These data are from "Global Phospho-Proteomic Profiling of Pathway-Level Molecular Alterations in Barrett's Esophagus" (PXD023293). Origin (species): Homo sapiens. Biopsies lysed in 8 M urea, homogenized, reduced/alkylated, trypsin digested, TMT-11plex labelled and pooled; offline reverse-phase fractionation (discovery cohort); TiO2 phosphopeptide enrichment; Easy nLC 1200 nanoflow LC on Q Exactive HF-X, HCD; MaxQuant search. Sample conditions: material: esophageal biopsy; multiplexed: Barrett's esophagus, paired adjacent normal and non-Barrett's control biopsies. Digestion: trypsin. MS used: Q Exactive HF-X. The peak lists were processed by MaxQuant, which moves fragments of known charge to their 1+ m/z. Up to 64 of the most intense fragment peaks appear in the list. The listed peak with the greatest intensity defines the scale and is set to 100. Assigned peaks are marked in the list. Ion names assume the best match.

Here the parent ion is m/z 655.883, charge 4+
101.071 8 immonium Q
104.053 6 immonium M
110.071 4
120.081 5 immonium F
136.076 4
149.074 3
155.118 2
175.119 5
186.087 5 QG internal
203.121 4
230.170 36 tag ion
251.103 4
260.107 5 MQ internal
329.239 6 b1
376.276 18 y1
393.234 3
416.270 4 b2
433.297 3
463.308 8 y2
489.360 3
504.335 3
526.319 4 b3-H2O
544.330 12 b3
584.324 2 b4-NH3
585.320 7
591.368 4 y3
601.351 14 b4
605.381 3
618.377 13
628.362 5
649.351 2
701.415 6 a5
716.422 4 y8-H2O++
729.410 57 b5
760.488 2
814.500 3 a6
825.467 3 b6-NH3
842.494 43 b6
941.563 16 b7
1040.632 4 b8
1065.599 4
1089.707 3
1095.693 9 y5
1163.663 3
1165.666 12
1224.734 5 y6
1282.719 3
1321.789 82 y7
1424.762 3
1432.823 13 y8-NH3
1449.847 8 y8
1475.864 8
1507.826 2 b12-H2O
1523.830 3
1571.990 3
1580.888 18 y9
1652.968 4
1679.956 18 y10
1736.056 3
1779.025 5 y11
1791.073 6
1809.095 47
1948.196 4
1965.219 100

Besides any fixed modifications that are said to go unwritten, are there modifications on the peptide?
Reportable modification: yes; a TMT 6/10/11-plex tag on the N-terminus, a TMT 6/10/11-plex tag on K13 and a TMT 6/10/11-plex tag on K17.

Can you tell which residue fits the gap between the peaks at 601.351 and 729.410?
The peaks are 128.059 apart, matching glutamine (Q) with residue mass 128.059.

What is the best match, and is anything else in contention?
* [TMT6plex]-VSQGQLVVMQPEK[TMT6plex]FQSK[TMT6plex] 0.99

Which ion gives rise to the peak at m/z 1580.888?
The ion y9 gives the peak at m/z 1580.888; it corresponds to the last 9 residues (MQPEKFQSK), charge 1+.

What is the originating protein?
Protein disulfide-isomerase A4 (PDIA4, P13667), residues 350 to 366.

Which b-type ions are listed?
b1, b2, b3, b4, b5, b6, b7 and b8.